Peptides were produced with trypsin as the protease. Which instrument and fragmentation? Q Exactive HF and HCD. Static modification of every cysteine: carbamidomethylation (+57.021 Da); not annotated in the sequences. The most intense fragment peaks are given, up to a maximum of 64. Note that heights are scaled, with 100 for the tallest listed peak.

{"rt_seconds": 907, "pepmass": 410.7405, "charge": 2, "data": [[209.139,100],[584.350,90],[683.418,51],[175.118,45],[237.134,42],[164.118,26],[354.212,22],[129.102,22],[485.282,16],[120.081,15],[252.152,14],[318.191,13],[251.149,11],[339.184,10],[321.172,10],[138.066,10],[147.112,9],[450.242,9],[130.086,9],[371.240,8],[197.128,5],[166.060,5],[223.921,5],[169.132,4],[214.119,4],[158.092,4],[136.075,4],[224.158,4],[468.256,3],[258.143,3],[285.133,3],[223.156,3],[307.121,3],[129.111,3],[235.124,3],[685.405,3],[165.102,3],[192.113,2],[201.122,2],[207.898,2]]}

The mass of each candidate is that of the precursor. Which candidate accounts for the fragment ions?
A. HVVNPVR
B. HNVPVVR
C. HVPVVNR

Final answer: A, HVVNPVR.

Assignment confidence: very strong
Fragment assignments: 158.092 (y1-NH3); 169.132 (int PV-CO); 175.118 (y1); 197.128 (int PV); 209.139 (a2); 214.119 (int VN); 237.134 (b2); 318.191 (b3-H2O); 354.212 (y3-NH3); 371.240 (y3); 450.242 (b4); 468.256 (y4-NH3); 485.282 (y4); 584.350 (y5); 683.418 (y6)